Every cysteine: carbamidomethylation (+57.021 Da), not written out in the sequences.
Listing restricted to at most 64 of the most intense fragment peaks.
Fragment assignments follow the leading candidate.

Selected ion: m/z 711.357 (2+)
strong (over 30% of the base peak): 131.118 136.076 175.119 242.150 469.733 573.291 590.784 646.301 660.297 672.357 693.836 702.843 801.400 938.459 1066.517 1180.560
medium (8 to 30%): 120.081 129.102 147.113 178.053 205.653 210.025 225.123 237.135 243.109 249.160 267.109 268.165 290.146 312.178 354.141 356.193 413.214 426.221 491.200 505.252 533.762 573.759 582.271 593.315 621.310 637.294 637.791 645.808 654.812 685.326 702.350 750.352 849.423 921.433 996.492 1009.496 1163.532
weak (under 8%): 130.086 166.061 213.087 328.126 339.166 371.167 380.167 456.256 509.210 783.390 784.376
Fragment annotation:
* 175.12 = y1 +R
* 312.18 = y2 +H
* 426.22 = y3 +N
* 573.29 = y4 +F
* 672.36 = y5 +V
* 801.40 = y6 +E
* 938.46 = y7 +H
* 469.73 = y7^2
* 1009.50 = y8 +A
* 505.25 = y8^2
* 1066.52 = y9 +G
* 533.76 = y9^2
* 1180.56 = y10 +N
* 590.78 = y10^2
* 654.81 = y11^2 +Q
* 242.15 = b2 +LQ
* 356.19 = b3 +N
* 413.21 = b4 +G
* 621.31 = b6 +AH
* 750.35 = b7 +E
* 849.42 = b8 +V
* 996.49 = b9 +F
* 783.39 = y6-H2O
* 784.38 = y6-NH3
* 921.43 = y7-NH3
* 1163.53 = y10-NH3
* 582.27 = y10-NH3^2
* 645.81 = y11-H2O^2
* 646.30 = y11-NH3^2
* 225.12 = b2-NH3
* 339.17 = b3-NH3
* 593.32 = a6
* 702.35 = precursor-H2O^2
* 702.84 = precursor-NH3^2
* 243.11 = internal QN
* 267.11 = internal HE
* 371.17 = internal QNGA
* 380.17 = internal NGAH
* 120.08 = Imm-F
Top candidate: LQNGAHEVFNHR (confident, 99%)
PTMs: none
Explained intensity: 76%
Bond coverage: 11 of 11
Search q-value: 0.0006
From protein: Quinone oxidoreductase (CRYZ, Q08257)
Protein positions: 190-201
Organism: Homo sapiens
Peptide ends: one end was not made by the enzyme
Order taken from the database: none

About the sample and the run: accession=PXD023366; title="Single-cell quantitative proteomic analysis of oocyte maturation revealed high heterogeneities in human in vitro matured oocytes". Material from Homo sapiens was analysed. Sample conditions: material: oocyte (single cell); time: germinal vesicle stage; treatment: none (immature). Proteolysis was carried out with trypsin. MS/MS on Q Exactive HF, fragmentation by HCD.